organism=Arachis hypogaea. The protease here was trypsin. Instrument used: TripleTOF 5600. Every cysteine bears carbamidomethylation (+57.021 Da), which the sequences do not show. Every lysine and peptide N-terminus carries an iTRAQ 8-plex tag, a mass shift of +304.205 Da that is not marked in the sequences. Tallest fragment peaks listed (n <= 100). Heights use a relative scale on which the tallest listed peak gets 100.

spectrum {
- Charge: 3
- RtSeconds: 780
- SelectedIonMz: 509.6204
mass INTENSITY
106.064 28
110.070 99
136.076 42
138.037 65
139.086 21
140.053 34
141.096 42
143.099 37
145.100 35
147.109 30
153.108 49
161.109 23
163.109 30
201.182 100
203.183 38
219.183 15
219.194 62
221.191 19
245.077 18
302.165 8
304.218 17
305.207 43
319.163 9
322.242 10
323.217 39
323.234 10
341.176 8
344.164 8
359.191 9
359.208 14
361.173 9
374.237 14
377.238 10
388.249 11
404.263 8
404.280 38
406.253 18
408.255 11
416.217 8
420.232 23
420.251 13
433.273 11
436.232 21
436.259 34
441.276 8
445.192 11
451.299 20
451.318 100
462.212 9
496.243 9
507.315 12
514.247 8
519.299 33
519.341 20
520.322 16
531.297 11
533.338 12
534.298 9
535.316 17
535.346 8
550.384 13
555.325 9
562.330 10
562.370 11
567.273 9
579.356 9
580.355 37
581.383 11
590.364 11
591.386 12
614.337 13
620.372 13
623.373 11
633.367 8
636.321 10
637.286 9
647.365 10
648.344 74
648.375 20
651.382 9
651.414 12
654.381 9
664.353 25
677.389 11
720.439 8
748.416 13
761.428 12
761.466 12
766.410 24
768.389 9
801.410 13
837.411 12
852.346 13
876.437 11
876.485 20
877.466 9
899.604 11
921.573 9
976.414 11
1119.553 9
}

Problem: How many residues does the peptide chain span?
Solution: Residues: 8.

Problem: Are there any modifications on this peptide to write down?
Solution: No, none.

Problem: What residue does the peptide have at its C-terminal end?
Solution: Lysine, symbol K.

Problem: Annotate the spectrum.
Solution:
mz,ion
305.207,intact tag
404.280,b1
451.318,y1
519.299,b2
580.355,y2
648.344,b3
651.382,y3
748.416,y4-H2O
761.428,b4
766.410,y4
876.437,b5

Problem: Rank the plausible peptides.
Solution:
* VDEIDAEK - very strong

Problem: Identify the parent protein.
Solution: Bet v I/Major latex protein domain-containing protein (Ahy_B04g070186, A0A444ZFJ7), residues 71 to 78 (not unique: other genes encoding it, 1).

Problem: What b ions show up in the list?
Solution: b1, b2, b3, b4 and b5.

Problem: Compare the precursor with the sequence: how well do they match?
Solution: By calculation the m/z is 509.6222, which means an error of -3.6 ppm.

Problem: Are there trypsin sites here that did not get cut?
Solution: No site was missed.